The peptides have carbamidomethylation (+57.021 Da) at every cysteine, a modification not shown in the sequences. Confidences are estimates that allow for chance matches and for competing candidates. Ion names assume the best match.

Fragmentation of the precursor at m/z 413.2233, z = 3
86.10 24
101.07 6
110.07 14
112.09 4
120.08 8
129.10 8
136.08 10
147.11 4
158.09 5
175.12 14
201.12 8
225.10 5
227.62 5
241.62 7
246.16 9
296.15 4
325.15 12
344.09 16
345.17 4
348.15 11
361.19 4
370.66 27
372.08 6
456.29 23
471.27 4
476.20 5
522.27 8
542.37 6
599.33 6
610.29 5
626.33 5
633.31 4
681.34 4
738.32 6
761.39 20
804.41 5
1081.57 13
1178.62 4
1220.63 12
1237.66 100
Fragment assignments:
* 112.09 = imm R-NH3
* 120.08 = imm F
* 136.08 = imm Y
* 158.09 = y1-NH3
* 175.12 = y1
* 246.16 = y2
* 296.15 = y5-NH3 2+
* 361.19 = y9 3+
* 1081.57 = y9
* 1237.66 = precursor
Peptide call: RGYRPNTFAR - 90%
Mods: none | Formula: C54H84N20O14 | Calculated monoisotopic mass: 1236.6476 Da

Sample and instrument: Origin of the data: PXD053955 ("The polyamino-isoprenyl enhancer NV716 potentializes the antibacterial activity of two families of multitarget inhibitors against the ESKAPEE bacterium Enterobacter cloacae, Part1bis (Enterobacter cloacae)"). The sample analysed here came from Enterobacter cloacae. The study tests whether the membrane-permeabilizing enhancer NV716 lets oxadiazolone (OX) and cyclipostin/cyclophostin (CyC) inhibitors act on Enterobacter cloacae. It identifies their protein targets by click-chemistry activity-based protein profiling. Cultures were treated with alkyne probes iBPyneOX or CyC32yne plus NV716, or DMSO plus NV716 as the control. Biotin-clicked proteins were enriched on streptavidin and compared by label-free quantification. Experimental condition: strain: ATCC 23355; material: cell lysate; extract: streptavidin enrichment of click-labelled proteins. For digestion, trypsin was used. Source instrument: Q Exactive Plus. These are deconvoluted peaks, so an ion of higher charge, the precursor included, can appear at its 1+ m/z.